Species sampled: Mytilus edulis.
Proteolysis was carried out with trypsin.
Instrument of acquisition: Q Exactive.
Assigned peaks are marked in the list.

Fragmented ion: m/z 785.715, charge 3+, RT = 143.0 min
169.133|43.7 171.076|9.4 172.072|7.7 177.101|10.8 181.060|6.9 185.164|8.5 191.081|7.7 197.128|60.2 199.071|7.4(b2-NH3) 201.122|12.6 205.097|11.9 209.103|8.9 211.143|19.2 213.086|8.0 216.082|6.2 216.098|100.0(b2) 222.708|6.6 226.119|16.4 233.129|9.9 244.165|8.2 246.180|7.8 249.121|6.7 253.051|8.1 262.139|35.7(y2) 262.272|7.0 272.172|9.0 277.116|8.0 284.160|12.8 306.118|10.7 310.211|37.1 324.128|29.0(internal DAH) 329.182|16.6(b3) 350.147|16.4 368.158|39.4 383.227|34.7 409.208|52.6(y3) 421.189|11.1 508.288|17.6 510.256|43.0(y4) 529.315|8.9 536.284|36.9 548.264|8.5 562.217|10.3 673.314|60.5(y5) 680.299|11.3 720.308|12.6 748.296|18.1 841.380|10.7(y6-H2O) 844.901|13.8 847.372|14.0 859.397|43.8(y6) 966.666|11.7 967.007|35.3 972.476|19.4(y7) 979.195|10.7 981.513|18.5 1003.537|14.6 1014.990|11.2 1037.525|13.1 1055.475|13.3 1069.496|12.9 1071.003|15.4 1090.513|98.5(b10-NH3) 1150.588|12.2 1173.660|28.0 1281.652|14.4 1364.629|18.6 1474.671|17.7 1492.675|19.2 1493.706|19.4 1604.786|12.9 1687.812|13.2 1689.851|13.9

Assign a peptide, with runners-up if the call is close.
TNLVDAHIQDFELWYTFDK
Confidence: 99%
Other contenders: none in contention

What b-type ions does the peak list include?
b2 and b3.

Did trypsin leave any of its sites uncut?
It has none.

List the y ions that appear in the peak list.
y2, y3, y4, y5, y6 and y7.

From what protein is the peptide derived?
Dolichyl-diphosphooligosaccharide--protein glycosyltransferase subunit 1 (MEDL_18296, A0A8S3R481), residues 949 to 967; number of other genes with the same peptide: 1.